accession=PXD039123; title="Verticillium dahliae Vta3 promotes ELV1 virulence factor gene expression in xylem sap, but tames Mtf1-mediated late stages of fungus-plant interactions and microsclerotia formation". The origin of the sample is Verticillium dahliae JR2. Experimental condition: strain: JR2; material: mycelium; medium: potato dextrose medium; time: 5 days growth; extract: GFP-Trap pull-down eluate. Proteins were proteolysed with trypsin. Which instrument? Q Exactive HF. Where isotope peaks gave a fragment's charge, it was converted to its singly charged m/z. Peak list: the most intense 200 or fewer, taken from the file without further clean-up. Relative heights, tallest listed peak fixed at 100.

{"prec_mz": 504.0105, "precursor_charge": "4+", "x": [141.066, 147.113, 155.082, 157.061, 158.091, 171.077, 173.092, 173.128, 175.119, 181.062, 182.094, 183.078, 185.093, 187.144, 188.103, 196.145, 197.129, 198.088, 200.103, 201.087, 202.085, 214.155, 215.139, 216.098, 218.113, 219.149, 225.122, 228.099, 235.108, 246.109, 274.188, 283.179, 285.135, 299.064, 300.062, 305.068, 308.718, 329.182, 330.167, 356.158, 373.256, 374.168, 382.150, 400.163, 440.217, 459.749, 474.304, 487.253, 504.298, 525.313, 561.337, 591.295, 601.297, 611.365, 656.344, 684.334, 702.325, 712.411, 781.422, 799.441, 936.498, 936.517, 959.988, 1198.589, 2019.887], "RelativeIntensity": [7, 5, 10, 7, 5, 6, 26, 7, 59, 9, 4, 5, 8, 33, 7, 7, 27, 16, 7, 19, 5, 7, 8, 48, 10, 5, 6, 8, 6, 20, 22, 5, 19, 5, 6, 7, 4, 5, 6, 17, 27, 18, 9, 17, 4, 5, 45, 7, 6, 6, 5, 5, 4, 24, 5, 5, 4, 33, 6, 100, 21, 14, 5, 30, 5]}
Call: (cam)-TSQLNTIDFHSTHTVVR
Assignment confidence: 75%
Not ruled out: anything else, probability 25%
Measured neutral mass: 2012.013 Da
Matched peaks: y7 = 799.44 | y1 = 175.12 | int(SQ) = 216.10 | y4 = 474.30 | int(TI-CO) = 187.14 | y6 = 712.41 | y10 = 1198.59 | y3 = 373.26 | int(TI-H2O) = 197.13 | y5 = 611.37 | y2 = 274.19 | y8 = 936.50 | b2 = 246.11 | int(FH) = 285.14 | b3 = 374.17 | b3-H2O = 356.16 | int(DFH) = 400.16 | int(SQ-H2O) = 198.09 | a2 = 218.11 | b2-H2O = 228.10 | int(TI) = 215.14 | b4 = 487.25 | int(SQ-CO) = 188.10 | int(TID) = 330.17 | y11(2+) = 656.34 | y8-H2O(2+) = 459.75 | b6-H2O = 684.33 | y1-NH3 = 158.09 | int(SQL) = 329.18 | y10-NH3(2+) = 591.30 | b5 = 601.30